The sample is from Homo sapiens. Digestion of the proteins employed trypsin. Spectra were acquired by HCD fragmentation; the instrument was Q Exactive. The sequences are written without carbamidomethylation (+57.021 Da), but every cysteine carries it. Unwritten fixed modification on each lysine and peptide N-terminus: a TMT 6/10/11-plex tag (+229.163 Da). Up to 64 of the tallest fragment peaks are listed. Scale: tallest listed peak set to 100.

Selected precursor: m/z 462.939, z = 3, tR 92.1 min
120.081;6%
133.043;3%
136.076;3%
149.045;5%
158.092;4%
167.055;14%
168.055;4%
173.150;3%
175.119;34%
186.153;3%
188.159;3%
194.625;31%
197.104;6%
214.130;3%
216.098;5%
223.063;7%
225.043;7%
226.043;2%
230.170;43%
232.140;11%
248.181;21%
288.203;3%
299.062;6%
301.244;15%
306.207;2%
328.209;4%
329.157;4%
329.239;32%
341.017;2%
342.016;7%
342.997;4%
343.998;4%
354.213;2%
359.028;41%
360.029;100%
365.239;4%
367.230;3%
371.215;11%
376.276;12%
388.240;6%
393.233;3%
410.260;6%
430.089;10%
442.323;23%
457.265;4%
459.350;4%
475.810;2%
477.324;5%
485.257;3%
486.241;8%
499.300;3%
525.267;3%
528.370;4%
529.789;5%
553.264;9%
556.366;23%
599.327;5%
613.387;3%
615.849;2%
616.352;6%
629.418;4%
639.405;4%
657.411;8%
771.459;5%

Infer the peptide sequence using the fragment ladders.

Converting the precursor at m/z 462.939 (3+) to neutral mass gives 1385.795 Da.

The y ladder begins at 19.018 (water plus a proton) and is read from the C-terminus:
y1 175.119: +156.101 = R
y3 388.240: +213.121 = possibly G + R, or N + V (order not shown)
y5 616.352: +228.112 = possibly D + L/I, or E + V, or M + P (order not shown)
MH+ exceeds the last y ion by 770.45, corresponding to a stretch that the mass alone does not identify

For the b series, read from the N-terminus and start from a proton (1.007):
b1 329.239: +328.232 = V with the terminal +229.16
b2 442.323: +113.084 = L/I
b3 556.366: +114.043 = N
b4 657.411: +101.045 = T
b5 771.459: +114.048 = N

The steps fix VLNTN<gap 228.112><gap 213.121>R, where a mass stands for residues that they leave open. Leu and Ile weigh the same, so both are written L.

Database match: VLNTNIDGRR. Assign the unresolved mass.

228.112 Da is ID, whose residues add up to 228.111.
213.121 Da is GR, whose residues add up to 213.123.
The peptide's calculated mass is 1385.794 Da.

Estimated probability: 0.99
Explained peaks: 158.09 (y1-17), 175.12 (y1), 194.63 (y3^2), 230.17 (whole tag), 301.24 (a1), 329.16 (DGR internal), 329.24 (b1), 371.22 (y3-17), 388.24 (y3), 442.32 (b2), 457.27 (p-17^3), 485.26 (y4-18), 486.24 (y4-17), 528.37 (a3), 529.79 (y9^2), 556.37 (b3), 599.33 (y5-17), 616.35 (y5), 629.42 (a4), 639.41 (b4-18), 657.41 (b4), 771.46 (b5)